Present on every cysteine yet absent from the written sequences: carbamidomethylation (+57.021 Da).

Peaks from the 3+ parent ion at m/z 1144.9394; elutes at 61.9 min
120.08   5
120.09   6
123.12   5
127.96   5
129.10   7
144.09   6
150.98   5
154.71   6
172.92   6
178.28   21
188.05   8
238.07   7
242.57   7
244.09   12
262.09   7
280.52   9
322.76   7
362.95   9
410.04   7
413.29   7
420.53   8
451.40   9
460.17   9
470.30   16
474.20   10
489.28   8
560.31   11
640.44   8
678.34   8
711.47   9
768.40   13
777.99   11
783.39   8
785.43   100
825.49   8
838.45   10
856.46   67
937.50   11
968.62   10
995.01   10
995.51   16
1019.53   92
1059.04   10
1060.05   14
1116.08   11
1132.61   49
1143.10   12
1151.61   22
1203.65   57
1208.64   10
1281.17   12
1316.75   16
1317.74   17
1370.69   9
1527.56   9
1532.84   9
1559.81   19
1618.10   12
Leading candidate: KDLIKIENTFLSEDQVDQLALYAPQATVNR (prob. 0.90)
PTMs: none
Formula: C152H246N40O50
Theoretical neutral mass: 3431.7936 Da
Intensity explained: 60%
Bond coverage: 13 of 29
From protein: Aspartate carbamoyltransferase regulatory chain (pyrI, P0A7F5)
Location: 56-85
Order taken from the database: K1-I4, K5-I6, E7-F10, L11-V16, P24-Q25, T27-R30
Peak labels: 120.08 -> F immonium; 244.09 -> int EN; 460.17 -> int SEDQ; 470.30 -> b4; 489.28 -> y4; 560.31 -> y5; 711.47 -> b6; 768.40 -> y7-17; 785.43 -> y7; 838.45 -> y8-18; 856.46 -> y8; 937.50 -> b16(2+); 995.01 -> b17(2+); 995.51 -> b17(2+) isotope; 1019.53 -> y9; 1059.04 -> b18(2+); 1116.08 -> y20(2+); 1132.61 -> y10; 1203.65 -> y11; 1559.81 -> y14

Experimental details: This one is from Escherichia coli. Conditions of this sample: material: Fanconi anaemia monoubiquitin ligase complex; extract: SCX fractionation; fraction: SCX 25 to 28. Protease: trypsin. Instrument: Q Exactive.